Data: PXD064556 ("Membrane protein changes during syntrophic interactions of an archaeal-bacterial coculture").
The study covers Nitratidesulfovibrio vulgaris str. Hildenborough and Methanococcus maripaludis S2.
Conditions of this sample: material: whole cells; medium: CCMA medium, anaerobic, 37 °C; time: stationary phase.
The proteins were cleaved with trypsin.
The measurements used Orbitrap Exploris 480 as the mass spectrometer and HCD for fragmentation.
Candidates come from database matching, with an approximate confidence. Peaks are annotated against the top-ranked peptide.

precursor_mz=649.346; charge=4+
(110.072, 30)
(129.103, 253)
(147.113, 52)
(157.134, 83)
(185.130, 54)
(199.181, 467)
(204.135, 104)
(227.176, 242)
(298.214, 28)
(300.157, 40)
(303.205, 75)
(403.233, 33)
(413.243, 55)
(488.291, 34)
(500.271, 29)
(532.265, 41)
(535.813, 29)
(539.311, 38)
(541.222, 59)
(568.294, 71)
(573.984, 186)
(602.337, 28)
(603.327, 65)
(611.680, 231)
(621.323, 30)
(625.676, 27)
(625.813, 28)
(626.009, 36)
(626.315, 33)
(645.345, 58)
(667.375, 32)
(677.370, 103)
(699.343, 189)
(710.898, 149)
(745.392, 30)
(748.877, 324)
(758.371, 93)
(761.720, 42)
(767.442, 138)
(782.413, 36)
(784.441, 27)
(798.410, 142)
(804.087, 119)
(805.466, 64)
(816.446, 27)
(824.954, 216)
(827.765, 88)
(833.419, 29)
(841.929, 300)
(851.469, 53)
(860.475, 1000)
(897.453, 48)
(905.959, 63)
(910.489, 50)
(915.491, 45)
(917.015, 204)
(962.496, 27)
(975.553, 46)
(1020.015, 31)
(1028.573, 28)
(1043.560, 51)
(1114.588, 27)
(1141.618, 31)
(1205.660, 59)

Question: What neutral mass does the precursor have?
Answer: First m/z − 1.00728, then × 4: 2593.355 Da.

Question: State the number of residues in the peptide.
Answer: Residue count: 22.

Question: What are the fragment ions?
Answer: y4 532.265, y5 645.345, y9++ 568.294, y10++ 625.813, y11++ 699.343, y12++ 748.877, y13++ 798.410, y14++ 841.929, y15++ 905.959, y16++ 962.496, y17++ 1020.015, y20+++ 804.087, y21+++ 827.765, b2 185.130, y14-NH3++ 833.419, y15-NH3++ 897.453, b7-NH3 767.442, a2 157.134, imm(H) 110.072, y10++ M+1 626.315

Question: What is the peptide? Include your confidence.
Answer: LAKDKDIQSVVFDRNGYLYHGR
Reliability: 0.99
Could also be: none close
Likely co-fragmented peptide: ILADLSKTEGIKGSMVVGK [z=3] - y1 147.113, y2 204.135, b2 227.176, b3 298.214, y3 303.205, b4 413.243, y7 677.370, y8 805.466, b10 1028.573, y12 1205.660